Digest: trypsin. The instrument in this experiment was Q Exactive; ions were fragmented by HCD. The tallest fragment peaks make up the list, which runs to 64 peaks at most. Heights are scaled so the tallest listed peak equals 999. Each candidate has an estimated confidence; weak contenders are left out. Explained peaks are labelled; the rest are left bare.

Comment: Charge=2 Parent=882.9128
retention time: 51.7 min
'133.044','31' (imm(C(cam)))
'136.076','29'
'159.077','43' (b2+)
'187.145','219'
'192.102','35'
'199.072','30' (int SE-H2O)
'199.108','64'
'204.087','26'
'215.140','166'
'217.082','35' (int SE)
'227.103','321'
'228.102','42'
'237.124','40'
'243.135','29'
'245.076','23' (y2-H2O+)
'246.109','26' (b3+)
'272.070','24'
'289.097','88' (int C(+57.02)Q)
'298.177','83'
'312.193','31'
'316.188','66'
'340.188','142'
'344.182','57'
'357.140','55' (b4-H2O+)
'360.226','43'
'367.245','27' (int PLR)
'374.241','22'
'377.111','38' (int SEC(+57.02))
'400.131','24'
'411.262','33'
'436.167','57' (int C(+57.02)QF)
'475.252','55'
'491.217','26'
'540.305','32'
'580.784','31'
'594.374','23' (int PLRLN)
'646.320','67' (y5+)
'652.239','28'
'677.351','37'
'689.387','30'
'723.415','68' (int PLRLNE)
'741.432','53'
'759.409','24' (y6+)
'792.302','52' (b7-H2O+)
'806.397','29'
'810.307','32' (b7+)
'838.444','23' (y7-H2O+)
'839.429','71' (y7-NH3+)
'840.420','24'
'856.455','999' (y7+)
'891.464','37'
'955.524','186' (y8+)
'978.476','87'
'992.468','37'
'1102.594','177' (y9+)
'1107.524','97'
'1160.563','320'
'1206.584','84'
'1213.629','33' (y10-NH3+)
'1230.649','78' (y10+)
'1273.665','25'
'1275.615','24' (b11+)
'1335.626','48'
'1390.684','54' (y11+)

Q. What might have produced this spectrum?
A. SASEC(+57.02)QFVPLRLNED
How sure: 99%
Alternatives: none found

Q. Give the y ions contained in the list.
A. y5, y6, y7, y8, y9, y10 and y11.

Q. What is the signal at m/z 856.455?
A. The peak at m/z 856.455 belongs to y7+, i.e. the last 7 residues (PLRLNED), charge 1+.

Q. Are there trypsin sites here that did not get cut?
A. 1 skipped, after R11.

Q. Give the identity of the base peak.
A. The ion at m/z 856.455 is y7+, corresponding to the last 7 residues (PLRLNED), charge 1+.